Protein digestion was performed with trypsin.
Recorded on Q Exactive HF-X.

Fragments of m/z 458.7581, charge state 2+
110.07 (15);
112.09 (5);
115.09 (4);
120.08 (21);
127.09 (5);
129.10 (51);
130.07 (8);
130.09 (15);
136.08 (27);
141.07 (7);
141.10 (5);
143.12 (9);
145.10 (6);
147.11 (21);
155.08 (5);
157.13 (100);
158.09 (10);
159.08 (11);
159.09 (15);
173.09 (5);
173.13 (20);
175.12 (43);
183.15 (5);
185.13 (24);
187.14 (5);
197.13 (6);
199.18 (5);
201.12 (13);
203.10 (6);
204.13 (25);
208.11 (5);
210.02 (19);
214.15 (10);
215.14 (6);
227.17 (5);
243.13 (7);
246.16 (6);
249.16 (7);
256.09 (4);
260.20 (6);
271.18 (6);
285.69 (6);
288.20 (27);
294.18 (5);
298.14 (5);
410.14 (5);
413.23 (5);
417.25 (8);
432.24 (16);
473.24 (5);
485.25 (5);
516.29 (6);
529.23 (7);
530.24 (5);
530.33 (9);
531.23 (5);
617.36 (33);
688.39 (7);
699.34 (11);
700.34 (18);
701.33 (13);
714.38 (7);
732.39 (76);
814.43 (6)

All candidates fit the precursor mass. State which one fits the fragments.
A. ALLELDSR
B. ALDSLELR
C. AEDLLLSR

B, which is ALDSLELR.

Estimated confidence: very high, 99%
Annotated peaks: 157.13 is a2, 732.39 is y6, 175.12 is y1, 617.36 is y5, 288.20 is y2, 185.13 is b2, 158.09 is y1-NH3, 530.33 is y4, 417.25 is y3, 714.38 is y6-H2O, 271.18 is y2-NH3, 112.09 is Imm-R-NH3